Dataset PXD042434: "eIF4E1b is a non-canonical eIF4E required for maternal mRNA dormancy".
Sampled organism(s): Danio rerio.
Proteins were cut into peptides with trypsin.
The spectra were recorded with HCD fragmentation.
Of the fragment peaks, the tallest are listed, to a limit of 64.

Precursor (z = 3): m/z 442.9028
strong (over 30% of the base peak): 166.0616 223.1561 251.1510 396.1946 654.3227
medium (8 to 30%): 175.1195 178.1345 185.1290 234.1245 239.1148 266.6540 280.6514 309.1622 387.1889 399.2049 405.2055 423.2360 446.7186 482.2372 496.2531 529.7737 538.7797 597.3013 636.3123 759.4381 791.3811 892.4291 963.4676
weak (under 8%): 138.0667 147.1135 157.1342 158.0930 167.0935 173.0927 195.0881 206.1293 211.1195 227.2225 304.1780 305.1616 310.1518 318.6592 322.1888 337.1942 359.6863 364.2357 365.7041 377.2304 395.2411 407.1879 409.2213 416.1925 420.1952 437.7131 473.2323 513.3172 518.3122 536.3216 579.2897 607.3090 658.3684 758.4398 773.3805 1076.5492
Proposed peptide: LHLATHGTSSFR
Est. probability: 99%
Theoretical neutral mass: 1325.6840 Da
Share of listed intensity explained: 75%
Backbone bonds with an ion: 11 of 11
Source protein: Wilms tumor protein homolog (42sp43, A0A8M1NDU3)
Taxon: Danio rerio
Labelled peaks: y1 (175.1195), y2 (322.1888), y3 (409.2213), y4 (496.2531), y5 (597.3013), y6 (654.3227), y7 (791.3811), y7(2+) (396.1946), y8 (892.4291), y8(2+) (446.7186), y9 (963.4676), y9(2+) (482.2372), y10 (1076.5492), y10(2+) (538.7797), y11(2+) (607.3090), y11(3+) (405.2055), b2 (251.1510), b3 (364.2357), b5 (536.3216), b6(2+) (337.1942), b7(2+) (365.7041), y1-NH3 (158.0930), y2-H2O (304.1780), y2-NH3 (305.1616), y5-H2O (579.2897), y6-H2O (636.3123), y6-H2O(2+) (318.6592), y7-H2O(2+) (387.1889), y8-H2O(2+) (437.7131), y9-H2O(2+) (473.2323), y10-H2O(2+) (529.7737), b5-H2O (518.3122), a2 (223.1561), int LA-CO (157.1342), int HG-CO (167.0935), int AT (173.0927), int LA (185.1290), int HG (195.0881), int TH-CO (211.1195), int TH (239.1148), int ATH (310.1518), int HLAT (423.2360)